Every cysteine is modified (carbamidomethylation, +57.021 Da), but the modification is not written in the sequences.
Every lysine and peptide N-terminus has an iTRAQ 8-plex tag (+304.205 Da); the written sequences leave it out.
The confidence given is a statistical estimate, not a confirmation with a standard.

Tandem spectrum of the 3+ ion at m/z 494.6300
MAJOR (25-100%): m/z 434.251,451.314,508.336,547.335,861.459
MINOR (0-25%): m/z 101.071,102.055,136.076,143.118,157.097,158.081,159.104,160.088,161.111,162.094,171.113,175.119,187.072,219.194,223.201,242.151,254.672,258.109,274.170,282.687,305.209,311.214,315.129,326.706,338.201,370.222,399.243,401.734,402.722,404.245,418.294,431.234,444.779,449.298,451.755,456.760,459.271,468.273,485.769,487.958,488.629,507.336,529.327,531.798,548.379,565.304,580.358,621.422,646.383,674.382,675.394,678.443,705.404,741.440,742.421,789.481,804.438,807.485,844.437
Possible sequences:
1. Q(+0.98)IQEGLGK	0.99
PTMs: deamidation on Q1 | Molecular formula: C51[13C]14H112N16[15N]2O20 | Share of listed intensity explained: 66% | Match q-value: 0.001 | Neutral mass: 1480.868 Da
Fragment matches:
101.071,Q immonium
102.055,E immonium
143.118,GL-CO internal
171.113,GL internal
187.072,EG internal
254.672,y2^2
258.109,QE internal
305.209,tag ion
311.214,y3^2
315.129,QEG internal
404.245,y5^2
434.251,b1
451.314,y1
459.271,y6-H2O^2
468.273,y6^2
488.629,precursor-H2O^3
508.336,y2
529.327,b2-H2O
547.335,b2
621.422,y3
675.394,b3
678.443,y4
741.440,precursor^2
789.481,y5-H2O
804.438,b4
807.485,y5
844.437,b5-NH3
861.459,b5

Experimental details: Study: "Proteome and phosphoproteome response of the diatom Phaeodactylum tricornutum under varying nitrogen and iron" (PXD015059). Sample: Phaeodactylum tricornutum. Experimental condition: material: cells. Cleavage enzyme: trypsin. The instrument used was LTQ Orbitrap Velos.